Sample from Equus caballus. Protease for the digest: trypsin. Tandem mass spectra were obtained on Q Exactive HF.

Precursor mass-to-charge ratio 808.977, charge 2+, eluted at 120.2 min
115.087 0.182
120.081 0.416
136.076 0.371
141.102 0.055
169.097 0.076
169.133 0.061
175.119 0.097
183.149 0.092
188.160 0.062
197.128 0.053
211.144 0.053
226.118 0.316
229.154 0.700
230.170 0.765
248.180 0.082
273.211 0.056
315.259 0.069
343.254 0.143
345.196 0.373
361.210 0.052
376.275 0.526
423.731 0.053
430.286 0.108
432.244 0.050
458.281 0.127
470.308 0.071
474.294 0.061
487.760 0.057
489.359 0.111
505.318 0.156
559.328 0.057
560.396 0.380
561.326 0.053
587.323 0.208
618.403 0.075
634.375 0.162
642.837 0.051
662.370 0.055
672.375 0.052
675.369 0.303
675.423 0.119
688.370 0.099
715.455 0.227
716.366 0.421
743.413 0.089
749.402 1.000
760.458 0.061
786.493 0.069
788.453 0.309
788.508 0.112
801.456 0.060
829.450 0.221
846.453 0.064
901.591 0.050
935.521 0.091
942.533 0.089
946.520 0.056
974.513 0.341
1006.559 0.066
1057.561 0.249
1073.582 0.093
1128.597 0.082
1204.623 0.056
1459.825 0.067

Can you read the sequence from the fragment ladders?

The precursor sits at m/z 808.977 with charge 2+, so the neutral mass is 1615.939 Da.

y series (read from the C-terminus; start 19.018, water plus a proton):
y1 376.275: +357.257 = K(+229.16)
y2 489.359: +113.084 = L/I
y3 560.396: +71.037 = A
y4 675.423: +115.027 = D
y5 788.508: +113.085 = L/I
y6 901.591: +113.083 = L/I
Last y -> MH+ (whole peptide): 715.36 = an unassigned stretch

We read the b series from the N-terminus, starting from a proton (1.007):
b1 345.196: +344.189 = D with the terminal +229.16
b2 458.281: +113.085 = L/I
b3 587.323: +129.042 = E
b4 716.366: +129.043 = E
b5 829.450: +113.084 = L/I
b6 942.533: +113.083 = L/I
b7 1057.561: +115.028 = D
b8 1128.597: +71.036 = A
Final b -> MH+ less water: 470.34 = tentatively K(+229.16) + L/I, order unknown

Matched peptide: (tmt)-DIEEIIDALK(tmt). Calculated mass: 1615.944 Da. These steps cannot tell L from I.

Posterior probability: 0.99
Explained peaks: 376.275 [y1 +K(tmt)], 489.359 [y2 +L], 560.396 [y3 +A], 675.423 [y4 +D], 788.508 [y5 +I], 901.591 [y6 +I], 345.196 [b1 +(tmt)-D], 458.281 [b2 +I], 587.323 [b3 +E], 716.366 [b4 +E], 829.450 [b5 +I], 942.533 [b6 +I], 1057.561 [b7 +D], 1128.597 [b8 +A], 430.286 [a2], 559.328 [a3], 688.370 [a4], 801.456 [a5], 230.170 [whole tag]
Probable co-eluting peptide: (tmt)-MLSNLFANYLGADAPIEK(tmt), 3+, precursor 809.11. Ions: 474.294 [b2], 505.318 [y2], 561.326 [b3], 618.403 [y3], 675.369 [b4], 715.455 [y4], 786.493 [y5], 788.453 [b5], 935.521 [b6], 1006.559 [b7]